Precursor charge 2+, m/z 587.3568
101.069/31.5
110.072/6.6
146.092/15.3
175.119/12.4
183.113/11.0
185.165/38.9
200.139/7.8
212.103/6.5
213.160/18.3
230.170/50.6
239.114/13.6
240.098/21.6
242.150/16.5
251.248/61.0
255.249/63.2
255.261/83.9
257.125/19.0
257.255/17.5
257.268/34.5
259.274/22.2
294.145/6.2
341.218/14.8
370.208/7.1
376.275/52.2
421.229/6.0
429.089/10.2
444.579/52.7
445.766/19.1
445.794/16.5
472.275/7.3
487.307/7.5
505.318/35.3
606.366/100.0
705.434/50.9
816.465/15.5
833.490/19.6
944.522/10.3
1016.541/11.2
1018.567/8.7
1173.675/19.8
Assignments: a2 = 185.165, b2 = 213.160, intact tag = 230.170, b3 = 341.218, int(LQQ) = 370.208, y1 = 376.275, y6-H2O 2+ = 472.275, y2-H2O = 487.307, y2 = 505.318, y3 = 606.366, y4 = 705.434, y5-NH3 = 816.465, y5 = 833.490, y6-NH3 = 944.522
Proposed peptides:
- VLQQVTEK(tmt) | 99%
Mods: a TMT 6/10/11-plex tag on K8
Formula: C49[13C]4H93N12[15N]O16
Precursor error: +1.9 ppm
Share of listed intensity explained: 42%
Backbone bonds with an ion: 6 of 7
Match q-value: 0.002
From protein: Hydroxysteroid (11-beta) dehydrogenase 1-like a (A0A3Q2EB19)
Stretches of unproven order: V1-L2

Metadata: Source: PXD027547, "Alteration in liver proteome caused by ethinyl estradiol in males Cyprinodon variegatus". The biological material was derived from Cyprinodon variegatus. The study asks how the synthetic estrogen ethinyl estradiol changes the liver proteome of adult male sheepshead minnow. Fish were exposed to 100 ng/L ethinyl estradiol or a DMSO solvent control for 7 days. Five pools per treatment, each of three fish, were labelled in one TMT10-plex set and split into 8 fractions. Sample conditions: run type: fraction series; material: liver; sex: male; TMT mix: 5 ethinyl estradiol 100 ng/L pools and 5 solvent control (DMSO) pools; time: 7 days exposure. The peptides come from proteins digested with trypsin. Recorded on LTQ Orbitrap Elite.